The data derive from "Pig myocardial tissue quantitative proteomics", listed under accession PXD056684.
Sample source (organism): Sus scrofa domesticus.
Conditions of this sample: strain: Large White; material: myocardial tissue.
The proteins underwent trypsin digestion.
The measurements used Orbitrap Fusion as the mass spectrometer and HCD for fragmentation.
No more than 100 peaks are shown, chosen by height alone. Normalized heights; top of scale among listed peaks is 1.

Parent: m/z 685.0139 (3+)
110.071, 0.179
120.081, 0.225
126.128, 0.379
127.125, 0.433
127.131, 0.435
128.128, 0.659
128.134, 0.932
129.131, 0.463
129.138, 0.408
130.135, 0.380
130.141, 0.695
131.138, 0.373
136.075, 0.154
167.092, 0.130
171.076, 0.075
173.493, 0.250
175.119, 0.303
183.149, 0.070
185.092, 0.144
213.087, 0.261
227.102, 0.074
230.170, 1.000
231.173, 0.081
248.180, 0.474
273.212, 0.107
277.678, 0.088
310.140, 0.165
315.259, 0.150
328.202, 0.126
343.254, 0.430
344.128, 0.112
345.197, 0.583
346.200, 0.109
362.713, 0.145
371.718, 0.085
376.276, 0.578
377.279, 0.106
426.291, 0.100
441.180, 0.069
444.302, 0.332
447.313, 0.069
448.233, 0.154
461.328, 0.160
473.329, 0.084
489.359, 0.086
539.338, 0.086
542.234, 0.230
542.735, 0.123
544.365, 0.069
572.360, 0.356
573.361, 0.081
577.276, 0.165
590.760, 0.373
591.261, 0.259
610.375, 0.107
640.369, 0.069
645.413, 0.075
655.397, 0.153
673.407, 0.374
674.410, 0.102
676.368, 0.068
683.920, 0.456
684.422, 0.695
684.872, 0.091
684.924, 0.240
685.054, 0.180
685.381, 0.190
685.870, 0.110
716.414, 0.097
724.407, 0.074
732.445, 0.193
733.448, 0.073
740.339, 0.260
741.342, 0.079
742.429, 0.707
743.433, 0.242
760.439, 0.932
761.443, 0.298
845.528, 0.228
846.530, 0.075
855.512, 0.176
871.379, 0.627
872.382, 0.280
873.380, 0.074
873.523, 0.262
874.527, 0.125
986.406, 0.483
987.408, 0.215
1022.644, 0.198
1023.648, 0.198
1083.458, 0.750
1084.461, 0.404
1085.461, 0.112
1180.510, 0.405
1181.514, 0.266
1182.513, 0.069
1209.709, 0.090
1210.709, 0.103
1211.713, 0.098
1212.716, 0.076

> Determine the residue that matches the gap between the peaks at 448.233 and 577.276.
The interval measures 129.043 and matches glutamate (E), residue mass 129.043.

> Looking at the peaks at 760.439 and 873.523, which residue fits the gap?
The peaks are 113.084 apart, matching leucine or isoleucine (L/I) with residue mass 113.084.

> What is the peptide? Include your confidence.
[+229.1629]-ITQTSLPPDMYEC[+57.0215]LR (99%)

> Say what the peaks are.
y1 175.119
y3 448.233
y4 577.276
y5 740.339
y6 871.379
y7 986.406
y8 1083.458
y8(2+) 542.234
y9 1180.510
y9(2+) 590.760
b1 343.254
b2 444.302
b3 572.360
b4 673.407
b5 760.439
b6 873.523
b2-H2O 426.291
b4-H2O 655.397
b5-H2O 742.429
b6-H2O 855.512
a1 315.259
a3 544.365
a4 645.413
a5 732.445
a6 845.528
internal PD-CO 185.092
internal PD 213.087
internal PPD 310.140
internal PDM 344.128
internal PPDM 441.180
immonium Y 136.075
cleaved tag 230.170
reporter ion 126.128
reporter ion 127.125
reporter ion 127.131
reporter ion 128.128
reporter ion 128.134
reporter ion 129.131
reporter ion 129.138
reporter ion 130.135
reporter ion 130.141
reporter ion 131.138
cleaved tag M+1 231.173
y8(2+) M+1 542.735
b3 M+1 573.361
y9(2+) M+1 591.261
b4 M+1 674.410
a5 M+1 733.448
y5 M+1 741.342
b5-H2O M+1 743.433
b5 M+1 761.443
a6 M+1 846.530
y6 M+1 872.382
y6 M+2 873.380
b6 M+1 874.527
y7 M+1 987.408
y8 M+1 1084.461
y8 M+2 1085.461
y9 M+1 1181.514
y9 M+2 1182.513